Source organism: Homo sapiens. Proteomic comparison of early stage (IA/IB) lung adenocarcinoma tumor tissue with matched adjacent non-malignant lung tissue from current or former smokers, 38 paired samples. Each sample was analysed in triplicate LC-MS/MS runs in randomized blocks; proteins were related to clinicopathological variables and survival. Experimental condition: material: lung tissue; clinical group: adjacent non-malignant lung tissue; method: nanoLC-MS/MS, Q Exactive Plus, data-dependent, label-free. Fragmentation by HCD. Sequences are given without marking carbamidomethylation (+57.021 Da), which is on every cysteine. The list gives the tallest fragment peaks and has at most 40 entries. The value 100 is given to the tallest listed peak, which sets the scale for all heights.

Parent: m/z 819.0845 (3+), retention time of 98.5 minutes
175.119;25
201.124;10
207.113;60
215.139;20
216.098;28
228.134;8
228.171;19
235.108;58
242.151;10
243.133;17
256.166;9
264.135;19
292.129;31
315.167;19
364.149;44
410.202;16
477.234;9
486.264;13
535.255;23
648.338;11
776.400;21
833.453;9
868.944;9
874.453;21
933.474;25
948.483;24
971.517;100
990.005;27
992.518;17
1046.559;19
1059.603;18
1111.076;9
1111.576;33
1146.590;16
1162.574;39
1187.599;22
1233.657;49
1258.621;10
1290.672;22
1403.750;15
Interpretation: YAELLEDAFLKN[Deamidated]VTAQICIDK
Confidence: 0.99
PTMs: deamidation on N12 | Intensity explained: 51% | Bonds covered: 13 of 20 | Observed mass: 2454.232 Da | Residues whose order the peaks leave open: D7-F9, N12-V13, T14-A15, C18-K21
Peak assignments: 201.124 -> int(VT) | 207.113 -> a2 | 215.139 -> int(EL-CO) | 235.108 -> b2 | 242.151 -> int(QI) | 243.133 -> int(EL) | 364.149 -> b3 | 477.234 -> b4 | 535.255 -> y4 | 648.338 -> y5 | 776.400 -> y6 | 868.944 -> y15++ | 933.474 -> y16++ | 948.483 -> y8 | 990.005 -> y17++ | 1046.559 -> y18++ | 1111.076 -> y19++ | 1146.590 -> y20++ | 1162.574 -> y10 | 1290.672 -> y11 | 1403.750 -> y12